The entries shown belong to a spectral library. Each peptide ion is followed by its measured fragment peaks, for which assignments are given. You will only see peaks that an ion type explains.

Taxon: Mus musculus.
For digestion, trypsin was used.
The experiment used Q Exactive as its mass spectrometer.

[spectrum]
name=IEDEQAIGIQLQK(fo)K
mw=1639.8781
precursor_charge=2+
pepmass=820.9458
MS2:
    [147.113, 2] "y1+"
    [215.139, 20] "a2+"
    [217.082, 4] "int(ED-CO)"
    [227.067, 6] "int(ED-H2O)"
    [240.098, 5] "int(EQ-H2O)"
    [242.150, 4] "int(IQ)"
    [243.134, 18] "b2+"
    [245.077, 20] "int(ED)"
    [258.109, 7] "int(EQ)"
    [299.172, 15] "int(GIQ)"
    [303.203, 25] "y2+"
    [313.187, 3] "int(QAI)"
    [355.125, 4] "int(DEQ-H2O)"
    [355.234, 2] "int(IQL)"
    [358.161, 19] "b3+"
    [370.210, 3] "int(QLQ)"
    [373.136, 16] "int(DEQ)"
    [398.240, 5] "int(LQK(fo))"
    [412.256, 6] "int(IGIQ)"
    [413.252, 9] "y3-H2O+"
    [414.234, 17] "y3-NH3+"
    [431.262, 13] "y3+"
    [444.172, 12] "int(DEQA)"
    [459.210, 3] "a4+"
    [487.204, 7] "b4+"
    [502.179, 6] "int(EDEQ)"
    [526.299, 2] "int(QLQK(fo))"
    [544.346, 27] "y4+"
    [597.252, 5] "b5-H2O+"
    [615.265, 6] "b5+"
    [655.376, 12] "y5-NH3+"
    [658.306, 3] "a6+"
    [668.290, 2] "b6-H2O+"
    [672.404, 18] "y5+"
    [686.300, 15] "b6+"
    [785.487, 14] "y6+"
    [825.484, 5] "y7-NH3+"
    [842.510, 100] "y7+"
    [856.405, 5] "b8+"
    [955.594, 47] "y8+"
    [1026.631, 37] "y9+"
    [1137.664, 12] "y10-NH3+"
    [1154.687, 6] "y10+"
    [1283.734, 5] "y11+"
    [1381.736, 2] "y12-NH3+"
    [1398.760, 12] "y12+"
P(correct): 90%

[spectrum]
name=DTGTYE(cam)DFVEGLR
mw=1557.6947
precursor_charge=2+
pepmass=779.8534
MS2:
    [136.076, 34] "imm(Y)"
    [159.077, 9] "int(TG)"
    [175.119, 23] "y1+"
    [189.087, 23] "a2+"
    [199.072, 25] "b2-H2O+"
    [217.082, 24] "b2+"
    [256.093, 23] "b3-H2O+"
    [345.225, 32] "y3+"
    [350.134, 6] "int(YE(cam))"
    [357.141, 20] "b4-H2O+"
    [375.150, 7] "b4+"
    [474.267, 34] "y4+"
    [520.205, 8] "b5-H2O+"
    [573.336, 36] "y5+"
    [720.405, 76] "y6+"
    [835.431, 100] "y7+"
    [1021.495, 82] "y8+"
    [1184.559, 62] "y9+"
    [1285.611, 12] "y10+"
    [1342.623, 23] "y11+"
P(correct): 90%

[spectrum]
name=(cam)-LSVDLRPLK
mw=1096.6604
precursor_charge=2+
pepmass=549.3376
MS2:
    [130.087, 2] "y1-NH3+"
    [143.118, 100] "a1+"
    [147.113, 2] "y1+"
    [230.150, 3] "a2+"
    [240.134, 21] "b2-H2O+"
    [258.145, 13] "b2+"
    [270.193, 2] "int(LR)"
    [339.203, 2] "b3-H2O+"
    [357.250, 11] "y3+"
    [385.220, 2] "int(DLR)"
    [472.240, 2] "b4+"
    [484.289, 2] "int(VDLR)"
    [513.351, 6] "y4+"
    [540.334, 2] "prec-H2O++"
    [609.409, 2] "y5-NH3+"
    [626.435, 83] "y5+"
    [741.466, 30] "y6+"
    [840.530, 45] "y7+"
    [909.553, 3] "y8-H2O+"
    [927.563, 71] "y8+"
    [951.559, 3] "b8+"
P(correct): 85%

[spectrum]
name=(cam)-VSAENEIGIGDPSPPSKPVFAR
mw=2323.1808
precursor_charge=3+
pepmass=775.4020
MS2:
    [143.119, 6] "int(IG-CO)"
    [171.113, 10] "int(IG)"
    [175.120, 7] "y1+"
    [216.135, 12] "a2+"
    [226.083, 8] "int(EN-H2O)"
    [226.119, 21] "b2-H2O+"
    [244.093, 13] "int(EN)"
    [244.130, 16] "b2+"
    [297.157, 23] "b3-H2O+"
    [315.131, 3] "int(AEN)"
    [315.166, 5] "b3+"
    [357.178, 6] "int(NEI)"
    [373.137, 5] "int(ENE)"
    [410.241, 16] "int(PPSK)"
    [414.199, 5] "int(NEIG)"
    [444.174, 9] "int(AENE)"
    [444.211, 14] "b4+"
    [451.268, 8] "y8++"
    [499.794, 74] "y9++"
    [543.309, 3] "y10++"
    [558.252, 8] "b5+"
    [582.833, 10] "y11-H2O++"
    [589.347, 33] "y5+"
    [591.836, 61] "y11++"
    [649.353, 5] "y12++"
    [670.272, 3] "b6-NH3+"
    [677.861, 16] "y13++"
    [687.296, 30] "b6+"
    [717.443, 3] "y6+"
    [734.402, 11] "y14++"
    [762.915, 29] "y15++"
    [804.478, 5] "y7+"
    [819.453, 12] "y16++"
    [857.402, 8] "b8+"
    [901.526, 23] "y8+"
    [998.581, 54] "y9+"
    [1041.041, 9] "y20++"
    [1076.050, 5] "y21-NH3++"
    [1084.554, 9] "y21++"
    [1164.657, 3] "y11-H2O+"
    [1182.666, 100] "y11+"
    [1297.692, 6] "y12+"
    [1354.717, 25] "y13+"
    [1524.825, 10] "y15+"
    [1525.818, 10] "y15+ isotope"
P(correct): 90%